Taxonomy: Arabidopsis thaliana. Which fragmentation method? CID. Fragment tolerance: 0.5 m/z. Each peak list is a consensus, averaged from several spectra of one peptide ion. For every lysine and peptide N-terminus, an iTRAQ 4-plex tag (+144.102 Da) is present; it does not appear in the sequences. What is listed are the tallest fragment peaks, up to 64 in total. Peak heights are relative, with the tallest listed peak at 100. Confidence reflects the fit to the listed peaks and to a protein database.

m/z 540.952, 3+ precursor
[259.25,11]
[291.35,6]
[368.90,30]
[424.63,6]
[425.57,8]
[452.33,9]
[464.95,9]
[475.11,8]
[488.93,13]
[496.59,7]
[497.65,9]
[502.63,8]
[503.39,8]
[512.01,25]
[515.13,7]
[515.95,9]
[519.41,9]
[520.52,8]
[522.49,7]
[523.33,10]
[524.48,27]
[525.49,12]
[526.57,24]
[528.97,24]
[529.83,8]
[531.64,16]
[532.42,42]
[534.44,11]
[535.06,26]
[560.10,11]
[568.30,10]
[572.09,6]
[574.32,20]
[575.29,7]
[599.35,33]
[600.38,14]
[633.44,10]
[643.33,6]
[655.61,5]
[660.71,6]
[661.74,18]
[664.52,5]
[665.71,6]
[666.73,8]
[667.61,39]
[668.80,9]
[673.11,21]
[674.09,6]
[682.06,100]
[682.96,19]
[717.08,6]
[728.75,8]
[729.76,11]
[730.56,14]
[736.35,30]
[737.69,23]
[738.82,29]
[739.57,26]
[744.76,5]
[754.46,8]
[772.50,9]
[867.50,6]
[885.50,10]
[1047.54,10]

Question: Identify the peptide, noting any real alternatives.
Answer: NPFAPTLHFNYR
Reliability: 99%

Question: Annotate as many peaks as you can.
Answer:
* 259.25 = b1
* 368.90 = y5²⁺
* 425.57 = y6²⁺
* 452.33 = y3
* 512.01 = b8²⁺
* 524.48 = y8²⁺
* 535.06 = precursor-H2O³⁺
* 560.10 = y9²⁺
* 574.32 = b4
* 575.29 = b4 13C
* 599.35 = y4
* 600.38 = y4 13C
* 633.44 = y10²⁺ or b10-H2O²⁺
* 682.06 = y11²⁺
* 736.35 = y5
* 754.46 = b6-H2O
* 772.50 = b6
* 867.50 = b7-H2O
* 885.50 = b7
* 1047.54 = y8

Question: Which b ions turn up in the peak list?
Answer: b1, b4, b6, b7 and b8.

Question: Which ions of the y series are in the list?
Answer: y3, y4, y5, y6, y8, y9 and y11.

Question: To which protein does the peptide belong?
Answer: Coproporphyrinogen-III oxidase 1, chloroplastic (CPX1, Q9LR75), residues 181 to 192; it is shared, with other genes numbering 1.